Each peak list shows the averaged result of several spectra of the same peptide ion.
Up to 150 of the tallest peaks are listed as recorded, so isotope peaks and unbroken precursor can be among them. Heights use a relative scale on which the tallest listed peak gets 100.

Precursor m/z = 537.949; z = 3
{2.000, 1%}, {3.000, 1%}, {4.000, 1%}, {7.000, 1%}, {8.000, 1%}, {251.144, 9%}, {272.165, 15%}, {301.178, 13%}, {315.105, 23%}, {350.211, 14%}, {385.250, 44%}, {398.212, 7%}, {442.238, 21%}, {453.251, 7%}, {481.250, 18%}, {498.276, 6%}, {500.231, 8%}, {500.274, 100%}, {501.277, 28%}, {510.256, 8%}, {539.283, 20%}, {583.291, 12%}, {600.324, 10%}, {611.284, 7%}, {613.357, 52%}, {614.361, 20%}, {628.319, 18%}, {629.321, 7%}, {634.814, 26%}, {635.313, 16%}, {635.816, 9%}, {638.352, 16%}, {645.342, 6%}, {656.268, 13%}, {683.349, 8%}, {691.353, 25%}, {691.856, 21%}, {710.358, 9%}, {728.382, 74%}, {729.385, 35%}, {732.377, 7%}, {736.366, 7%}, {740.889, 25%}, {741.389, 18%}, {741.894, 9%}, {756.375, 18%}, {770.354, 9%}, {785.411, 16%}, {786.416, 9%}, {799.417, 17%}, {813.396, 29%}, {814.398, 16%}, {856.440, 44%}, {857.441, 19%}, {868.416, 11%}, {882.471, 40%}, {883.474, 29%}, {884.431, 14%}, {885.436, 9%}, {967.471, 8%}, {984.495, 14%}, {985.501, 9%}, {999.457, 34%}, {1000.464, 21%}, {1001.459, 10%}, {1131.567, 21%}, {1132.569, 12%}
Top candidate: MVLHFQGADLDLPR, probability 99%
Mods: none
Molecular formula: C72H114N20O20S
Monoisotopic mass: 1610.8239 Da
Matched intensity: 79%
Ion assignments:
- int(LH), 251.14
- y2, 272.17
- int(VLH), 350.21
- y3, 385.25
- int(LHF), 398.21
- a4, 453.25
- b4, 481.25
- b9++, 500.23
- y4, 500.27
- y4 13C, 501.28
- a5, 600.32
- y5, 613.36
- y5 13C, 614.36
- b5, 628.32
- b5 13C, 629.32
- y11++, 634.81
- y11++ 13C, 635.31
- y11++ 13C2, 635.82
- y12++, 691.35
- y12++ 13C, 691.86
- y6, 728.38
- y6 13C, 729.39
- y13-NH3++, 732.38
- y13++, 740.89
- y13++ 13C, 741.39
- y13++ 13C2, 741.89
- b6, 756.38
- a7, 785.41
- a7 13C, 786.42
- y7, 799.42
- b7, 813.40
- b7 13C, 814.40
- y8, 856.44
- y8 13C, 857.44
- b8, 884.43
- b8 13C, 885.44
- y9-NH3, 967.47
- y9, 984.50
- y9 13C, 985.50
- b9, 999.46
- b9 13C, 1000.46
- b9 13C2, 1001.46
- y10, 1131.57
- y10 13C, 1132.57

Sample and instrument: In terms of species, the sample is from Zea mays. Acquired with CID fragmentation.